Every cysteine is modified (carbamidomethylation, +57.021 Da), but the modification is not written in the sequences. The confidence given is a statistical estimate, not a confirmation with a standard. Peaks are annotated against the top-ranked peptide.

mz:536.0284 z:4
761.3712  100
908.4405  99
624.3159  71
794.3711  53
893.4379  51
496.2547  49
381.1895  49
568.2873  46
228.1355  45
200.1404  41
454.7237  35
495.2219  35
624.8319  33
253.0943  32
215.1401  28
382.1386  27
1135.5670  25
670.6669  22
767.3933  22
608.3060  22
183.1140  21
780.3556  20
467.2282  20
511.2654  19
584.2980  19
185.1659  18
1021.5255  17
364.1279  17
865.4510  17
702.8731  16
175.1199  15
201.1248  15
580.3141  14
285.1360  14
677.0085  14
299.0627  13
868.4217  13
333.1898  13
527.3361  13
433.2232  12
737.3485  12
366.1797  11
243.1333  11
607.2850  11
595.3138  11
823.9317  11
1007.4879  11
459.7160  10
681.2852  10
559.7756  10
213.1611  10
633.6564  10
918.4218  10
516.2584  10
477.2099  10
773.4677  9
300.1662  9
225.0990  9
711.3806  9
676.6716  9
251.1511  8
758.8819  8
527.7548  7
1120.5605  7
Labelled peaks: y1 +R 175.1199 | y3 +SA 333.1898 | y4 +Y 496.2547 | y5 +Q 624.3159 | y6 +H 761.3712 | y6++ 381.1895 | y7 +F 908.4405 | y7++ 454.7237 | y8 +I 1021.5255 | y8++ 511.2654 | y9 +N 1135.5670 | y9++ 568.2873 | y10++ +I 624.8319 | y12++ +GV 702.8731 | y13++ +E 767.3933 | y14++ +L 823.9317 | y15+++ +H 595.3138 | y16+++ +D 633.6564 | y17+++ +E 676.6716 | b2 +LE 243.1333 | b4 +DH 495.2219 | b5 +L 608.3060 | b6 +E 737.3485 | b7 +G 794.3711 | b8 +V 893.4379 | b10 +IN 1120.5605 | y5-NH3 607.2850 | y9-NH3++ 559.7756 | y13-NH3++ 758.8819 | b4-H2O 477.2099 | a2 215.1401 | a4 467.2282 | a5 580.3141 | int. VI-CO 185.1659 | int. IN-CO 200.1404 | int. VI 213.1611 | int. DH-CO 225.0990 | int. IN 228.1355 | int. HL 251.1511 | int. DH 253.0943 | int. FH 285.1360 | int. EDH-H2O 364.1279 | int. DHL 366.1797 | int. EDH 382.1386 | y17+++ iso1 677.0085
Top candidate: LEDHLEGVINIFHQYSAR
How sure: very high
Elemental formula: C96H145N27O29; Precursor mass error: +6.7 ppm; Share of listed intensity explained: 83%; Bond coverage: 16 of 17; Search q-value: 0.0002; Protein's organism: Equus caballus; Precursor neutral mass: 2140.084 Da

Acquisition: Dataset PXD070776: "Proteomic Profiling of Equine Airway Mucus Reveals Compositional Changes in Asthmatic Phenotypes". The sample comes from Equus caballus. Conditions of this sample: material: airway mucus from bronchoalveolar lavage fluid; extract: Alcian Blue precipitated mucus pellet, FASP tryptic digest. The digestion used trypsin. Fragmentation: HCD; instrument: Q Exactive HF.